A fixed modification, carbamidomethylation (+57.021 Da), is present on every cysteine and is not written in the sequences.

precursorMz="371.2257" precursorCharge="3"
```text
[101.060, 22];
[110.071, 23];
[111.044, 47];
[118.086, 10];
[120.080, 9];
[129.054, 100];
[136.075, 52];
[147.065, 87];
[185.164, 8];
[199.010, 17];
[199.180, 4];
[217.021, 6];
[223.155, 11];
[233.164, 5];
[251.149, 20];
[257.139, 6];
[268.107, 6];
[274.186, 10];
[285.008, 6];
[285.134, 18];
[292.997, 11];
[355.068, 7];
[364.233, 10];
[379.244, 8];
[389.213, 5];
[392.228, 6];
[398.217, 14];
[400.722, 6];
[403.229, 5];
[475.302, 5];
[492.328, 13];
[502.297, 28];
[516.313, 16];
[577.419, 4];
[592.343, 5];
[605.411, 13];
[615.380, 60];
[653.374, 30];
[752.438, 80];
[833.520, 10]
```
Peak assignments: 118.09 = y1; 274.19 = y2; 389.21 = y3; 502.30 = y4; 615.38 = y5; 752.44 = y6; 185.16 = a2; 364.23 = int(HLL); 398.22 = int(LFH); 110.07 = imm. H; 120.08 = imm. F
Sequence: VLFHLLDRV
Confidence: confident, 99%
Close rivals: none
Modifications: none | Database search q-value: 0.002 | Protein: Protein MON2 homolog (MON2, Q7Z3U7) | Position in protein: 1071-1079
Another precursor seems to contribute: KLHLILDYV, charge 3, m/z 371.89; its peaks: 379.24 = b3; 492.33 = b4; 605.41 = b5; 833.52 = b7

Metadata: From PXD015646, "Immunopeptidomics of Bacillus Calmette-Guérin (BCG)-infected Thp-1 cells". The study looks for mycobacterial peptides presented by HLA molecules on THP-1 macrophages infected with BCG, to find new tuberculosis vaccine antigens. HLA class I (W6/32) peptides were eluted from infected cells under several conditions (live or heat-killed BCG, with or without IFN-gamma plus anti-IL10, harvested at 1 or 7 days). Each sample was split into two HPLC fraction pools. Conditions of this sample: organism: Homo sapiens infected with Mycobacterium bovis BCG; strain: THP-1; material: macrophage-like cells (PMA-differentiated); treatment: infection with BCG-GFP; extract: HLA class I-bound peptides (W6/32 immunoprecipitation); fraction: pooled even HPLC fractions. No protease step here; the peptides were measured undigested. Instrument | Orbitrap Fusion Lumos.